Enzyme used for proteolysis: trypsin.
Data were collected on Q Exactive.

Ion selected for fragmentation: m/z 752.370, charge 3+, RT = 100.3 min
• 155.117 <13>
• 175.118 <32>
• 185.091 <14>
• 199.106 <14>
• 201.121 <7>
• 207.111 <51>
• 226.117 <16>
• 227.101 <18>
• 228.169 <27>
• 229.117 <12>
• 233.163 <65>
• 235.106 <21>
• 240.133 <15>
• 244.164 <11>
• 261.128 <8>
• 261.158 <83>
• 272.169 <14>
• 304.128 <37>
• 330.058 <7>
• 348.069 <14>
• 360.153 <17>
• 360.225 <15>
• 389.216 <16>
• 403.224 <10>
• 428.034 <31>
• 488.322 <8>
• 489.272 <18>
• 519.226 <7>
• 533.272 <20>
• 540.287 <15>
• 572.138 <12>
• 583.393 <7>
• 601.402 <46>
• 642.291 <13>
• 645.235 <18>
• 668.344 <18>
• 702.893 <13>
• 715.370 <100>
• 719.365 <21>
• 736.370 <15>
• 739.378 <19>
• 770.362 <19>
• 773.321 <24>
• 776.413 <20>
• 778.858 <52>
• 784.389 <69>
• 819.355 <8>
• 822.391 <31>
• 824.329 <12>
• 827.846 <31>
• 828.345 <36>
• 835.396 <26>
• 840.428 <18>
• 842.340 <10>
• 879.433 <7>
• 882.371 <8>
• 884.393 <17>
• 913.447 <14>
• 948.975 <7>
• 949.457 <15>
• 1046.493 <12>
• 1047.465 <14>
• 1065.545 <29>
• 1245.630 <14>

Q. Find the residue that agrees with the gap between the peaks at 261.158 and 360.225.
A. Delta = 99.067; match: valine (V) (residue mass 99.068).

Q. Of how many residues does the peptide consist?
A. Its length is 19 residues.

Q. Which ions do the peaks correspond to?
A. 175.12 is y1+, 489.27 is y4+, 715.37 is y6+, 882.37 is y7+, 827.85 is y14++, 884.39 is y15++, 261.16 is b2+, 360.23 is b3+, 488.32 is b4+, 601.40 is b5+, 1245.63 is b11+, 784.39 is y7-H3PO4+, 778.86 is y14-H3PO4++, 835.40 is y15-H3PO4++, 948.98 is y17-H3PO4++, 583.39 is b5-H2O+, 233.16 is a2+, 199.11 is PE-CO internal, 201.12 is TV internal, 227.10 is PE internal, 228.17 is VK internal, 645.24 is PEESSD internal, 828.35 is y14++ iso1

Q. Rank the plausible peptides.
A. FLVKIPEESSDKS(ph)PETVNR (0.99)